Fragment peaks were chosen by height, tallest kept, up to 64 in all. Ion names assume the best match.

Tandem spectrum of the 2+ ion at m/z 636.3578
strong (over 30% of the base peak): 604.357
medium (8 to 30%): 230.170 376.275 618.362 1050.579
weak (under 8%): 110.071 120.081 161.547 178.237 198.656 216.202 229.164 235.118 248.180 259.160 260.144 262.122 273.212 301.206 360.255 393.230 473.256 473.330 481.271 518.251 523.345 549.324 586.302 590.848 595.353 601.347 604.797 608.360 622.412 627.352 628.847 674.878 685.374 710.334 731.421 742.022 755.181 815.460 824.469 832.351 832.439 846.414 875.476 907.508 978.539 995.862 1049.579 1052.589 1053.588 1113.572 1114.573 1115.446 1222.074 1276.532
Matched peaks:
| m/z | ion |
|---|---|
| 376.275 | y1 |
| 523.345 | y2 |
| 622.412 | y3 |
| 824.469 | y5 |
| 301.206 | b1 |
| 907.508 | y6-CH4SO |
| 586.302 | b4-CH4SO |
| 685.374 | b5-CH4SO |
| 832.439 | b6-CH4SO |
| 273.212 | a1 |
| 604.357 | precursor-CH4SO++ |
| 627.352 | precursor-H2O++ |
| 120.081 | F immonium |
| 230.170 | cleaved tag |
Top candidate: [+229.1629]-AM[+15.9949]SDVFK[+229.1629]
How sure: high
Chemical formula: C51[13C]8H96N10[15N]2O16S
Error: +1.1 ppm
Intensity explained: 57%
Bonds covered: 5 of 6
Neutral mass: 1270.701 Da
Order not fixed by the main ion series: S3-D4

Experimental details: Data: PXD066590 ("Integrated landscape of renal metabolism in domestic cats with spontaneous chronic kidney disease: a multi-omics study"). Sample origin: Felis catus. The digest was prepared with trypsin. The peptides were measured on Orbitrap Fusion Lumos.